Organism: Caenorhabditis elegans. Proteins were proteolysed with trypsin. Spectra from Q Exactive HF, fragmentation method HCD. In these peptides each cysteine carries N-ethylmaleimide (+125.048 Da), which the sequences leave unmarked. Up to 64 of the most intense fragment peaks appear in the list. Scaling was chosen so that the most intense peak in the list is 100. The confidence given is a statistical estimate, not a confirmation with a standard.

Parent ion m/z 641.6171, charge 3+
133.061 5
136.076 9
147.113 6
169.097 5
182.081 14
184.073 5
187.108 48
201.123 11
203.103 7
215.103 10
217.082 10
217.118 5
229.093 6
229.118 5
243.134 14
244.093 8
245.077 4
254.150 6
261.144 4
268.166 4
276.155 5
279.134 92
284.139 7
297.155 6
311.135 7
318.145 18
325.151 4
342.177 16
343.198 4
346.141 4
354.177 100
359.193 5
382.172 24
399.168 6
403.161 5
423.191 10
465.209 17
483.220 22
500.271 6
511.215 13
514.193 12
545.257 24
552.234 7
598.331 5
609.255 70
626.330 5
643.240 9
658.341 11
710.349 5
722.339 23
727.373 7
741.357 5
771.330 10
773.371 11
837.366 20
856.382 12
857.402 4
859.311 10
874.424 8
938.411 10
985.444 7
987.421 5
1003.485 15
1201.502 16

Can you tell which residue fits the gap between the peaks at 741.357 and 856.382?
The gap equals 115.025 and corresponds to aspartate (D), which has a residue mass of 115.027.

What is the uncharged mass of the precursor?
That works out to 1921.829 Da: (m/z − 1.00728) × 3.

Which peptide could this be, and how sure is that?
{"DVKPWDDETDLGEM(+15.99)EK": "confident, 99%"}

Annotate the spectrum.
147.113 y1, 187.108 a2, 215.103 b2, 276.155 y2, 343.198 b3, 359.193 y3-CH4SO, 399.168 int PWD, 423.191 y3, 514.193 int PWDD, 545.257 y5-CH4SO, 552.234 y4, 598.331 a5, 609.255 y5, 626.330 b5, 643.240 int PWDDE, 658.341 y6-CH4SO, 722.339 y6, 741.357 b6, 773.371 y7-CH4SO, 837.366 y7, 856.382 b7, 938.411 y8, 1201.502 b10